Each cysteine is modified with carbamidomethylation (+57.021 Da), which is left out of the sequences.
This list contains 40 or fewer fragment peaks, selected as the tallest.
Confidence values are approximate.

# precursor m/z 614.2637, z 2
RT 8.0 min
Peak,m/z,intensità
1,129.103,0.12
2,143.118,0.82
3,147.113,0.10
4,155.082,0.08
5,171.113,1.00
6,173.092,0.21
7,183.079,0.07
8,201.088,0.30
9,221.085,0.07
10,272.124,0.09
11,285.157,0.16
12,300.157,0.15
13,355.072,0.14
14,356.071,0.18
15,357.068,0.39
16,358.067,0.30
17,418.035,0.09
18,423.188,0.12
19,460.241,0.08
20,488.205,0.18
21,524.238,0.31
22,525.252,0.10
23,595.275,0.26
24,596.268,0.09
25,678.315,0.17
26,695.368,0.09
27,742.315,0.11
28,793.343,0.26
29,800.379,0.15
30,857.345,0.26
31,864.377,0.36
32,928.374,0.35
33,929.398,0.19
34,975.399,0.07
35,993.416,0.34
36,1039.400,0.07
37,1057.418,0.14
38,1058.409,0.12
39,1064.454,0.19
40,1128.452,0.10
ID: VAEADM(+15.99)ATM(+15.99)EK
How sure: 0.99
PTMs: oxidation on M6 and oxidation on M9
Molecular formula: C48H82N12O21S2
Monoisotopic mass: 1226.5159 Da
Matched intensity: 71%
Observed mass: 1226.513 Da
Stretches of unproven order: M9-E10
Assignments: 129.103 -> y1-H2O | 143.118 -> a2 | 147.113 -> y1 | 155.082 -> internal AT-H2O | 171.113 -> b2 | 173.092 -> internal AT | 201.088 -> internal AE | 272.124 -> internal AEA | 300.157 -> b3 | 423.188 -> y3 | 460.241 -> y4-CH4SO | 524.238 -> y4 | 595.275 -> y5 | 678.315 -> y6-CH4SO | 742.315 -> y6 | 793.343 -> y7-CH4SO | 857.345 -> y7 | 864.377 -> y8-CH4SO | 928.374 -> y8 | 993.416 -> y9-CH4SO | 1039.400 -> y9-H2O | 1057.418 -> y9 | 1064.454 -> y10-CH4SO | 1128.452 -> y10

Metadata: The peptides come from proteins digested with trypsin. The spectra come from Orbitrap Exploris 240, and fragmentation was by HCD.